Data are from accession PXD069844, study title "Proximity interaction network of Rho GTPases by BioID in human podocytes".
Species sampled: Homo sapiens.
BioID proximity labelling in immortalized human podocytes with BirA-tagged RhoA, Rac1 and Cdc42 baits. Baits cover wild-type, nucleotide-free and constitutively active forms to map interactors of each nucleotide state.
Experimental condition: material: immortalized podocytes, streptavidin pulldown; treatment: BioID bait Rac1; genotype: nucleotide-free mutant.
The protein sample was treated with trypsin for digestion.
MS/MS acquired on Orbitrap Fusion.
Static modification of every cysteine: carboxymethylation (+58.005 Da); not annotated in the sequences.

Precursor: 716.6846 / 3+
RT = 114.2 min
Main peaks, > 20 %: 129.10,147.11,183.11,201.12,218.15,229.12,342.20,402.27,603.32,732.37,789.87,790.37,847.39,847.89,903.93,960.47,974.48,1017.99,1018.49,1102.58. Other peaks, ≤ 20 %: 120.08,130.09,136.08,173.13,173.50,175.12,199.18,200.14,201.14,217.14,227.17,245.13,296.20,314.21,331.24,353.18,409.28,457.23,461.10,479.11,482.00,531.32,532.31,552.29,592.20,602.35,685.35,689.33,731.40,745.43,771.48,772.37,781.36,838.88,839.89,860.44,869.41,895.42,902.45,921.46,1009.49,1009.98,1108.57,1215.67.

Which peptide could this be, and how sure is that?
- IDLLDDSCIKNEEAEALAK | 99%

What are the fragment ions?
y1 147.11, y2 218.15, y3 331.24, y4 402.27, y5 531.32, y6 602.35, y7 731.40, y8 860.44, y9 974.48, y10 1102.58, y11 1215.67, y13++ 732.37, y14++ 789.87, y15++ 847.39, y16++ 903.93, y17++ 960.47, y18++ 1017.99, b2 229.12, b3 342.20, y1-H2O 129.10, y1-NH3 130.09, y2-H2O 200.14, y14-NH3++ 781.36, y15-NH3++ 838.88, y16-NH3++ 895.42, a2 201.12, a3 314.21, int LL-CO 199.18, int LL 227.17, int DLLD 457.23, int DDSC 479.11, y14++ M+1 790.37, y15++ M+1 847.89, y18++ M+1 1018.49

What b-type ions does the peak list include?
b2 and b3.